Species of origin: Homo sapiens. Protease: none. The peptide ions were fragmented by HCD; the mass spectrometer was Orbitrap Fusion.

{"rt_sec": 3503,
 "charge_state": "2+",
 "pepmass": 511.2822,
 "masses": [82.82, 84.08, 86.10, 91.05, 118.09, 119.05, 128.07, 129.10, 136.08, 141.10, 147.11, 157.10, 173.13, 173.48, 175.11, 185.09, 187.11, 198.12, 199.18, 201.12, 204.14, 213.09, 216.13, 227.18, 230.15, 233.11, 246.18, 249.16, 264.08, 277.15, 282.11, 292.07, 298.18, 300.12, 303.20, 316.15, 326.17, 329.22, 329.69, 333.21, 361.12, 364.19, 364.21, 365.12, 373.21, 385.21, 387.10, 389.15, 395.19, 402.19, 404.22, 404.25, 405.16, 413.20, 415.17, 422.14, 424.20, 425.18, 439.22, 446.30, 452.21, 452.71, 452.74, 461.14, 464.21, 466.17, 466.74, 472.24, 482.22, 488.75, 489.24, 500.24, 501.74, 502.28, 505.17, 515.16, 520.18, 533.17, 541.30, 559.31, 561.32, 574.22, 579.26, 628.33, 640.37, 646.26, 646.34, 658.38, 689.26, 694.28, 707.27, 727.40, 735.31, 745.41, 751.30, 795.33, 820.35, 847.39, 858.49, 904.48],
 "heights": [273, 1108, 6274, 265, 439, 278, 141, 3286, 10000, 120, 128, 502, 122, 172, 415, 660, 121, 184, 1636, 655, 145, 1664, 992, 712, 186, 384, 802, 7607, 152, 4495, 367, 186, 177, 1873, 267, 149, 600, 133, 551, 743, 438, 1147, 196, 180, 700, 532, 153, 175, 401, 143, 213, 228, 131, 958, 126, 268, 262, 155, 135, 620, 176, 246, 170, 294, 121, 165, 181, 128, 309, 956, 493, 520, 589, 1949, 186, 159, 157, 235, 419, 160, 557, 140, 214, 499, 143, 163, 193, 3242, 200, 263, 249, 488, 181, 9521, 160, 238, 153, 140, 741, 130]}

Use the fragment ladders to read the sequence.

The neutral mass calculated from the precursor m/z 511.2822 and charge 2+ is 1020.550 Da.

Start at 19.018 (water plus a proton) and follow the y series from the C-terminus:
y1 118.09: +99.07 = V
y2 246.18: +128.09 = K
y3 333.21: +87.03 = S
y4 446.30: +113.09 = L/I
y5 561.32: +115.02 = D
y6 658.38: +97.06 = P
y7 745.41: +87.03 = S
y8 858.49: +113.08 = L/I
End of the y ladder to MH+: 163.07 = Y

The b ions, taken from the N-terminus, build up from a proton (1.007):
b2 277.15: +276.14 = possibly L/I + Y
b3 364.19: +87.04 = S
b? 904.48: +540.29 = a gap of unknown composition
(MH+ - H2O) less the final b ion: 99.07 = V

YLSPDLSKV matches; calculated mass 1020.549 Da. Note that the steps do not separate L from I.

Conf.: near certain, 99%
Annotated peaks: immonium K-NH3 84.08 | immonium L/I 86.10 | y1 118.09 | immonium Y 136.08 | internal SP-CO 157.10 | internal LS-CO 173.13 | internal SP 185.09 | internal SK-H2O 198.12 | internal LS 201.12 | internal PD 213.09 | internal SK 216.13 | y2 246.18 | a2 249.16 | b2 277.15 | internal SPD-H2O 282.11 | internal LSP 298.18 | internal SPD 300.12 | internal DLS 316.15 | internal PDL 326.17 | internal LSK 329.22 | y6^2+ 329.69 | y3 333.21 | b3 364.19 | y7-H2O^2+ 364.21 | y7^2+ 373.21 | internal LSPD 413.20 | y4 446.30 | b8^2+ 452.74 | p-H2O^2+ 502.28 | internal PDLSK 541.30 | y5 561.32 | y6-H2O 640.37 | y6 658.38 | y7-H2O 727.40 | y7 745.41 | y8 858.49 | b8 904.48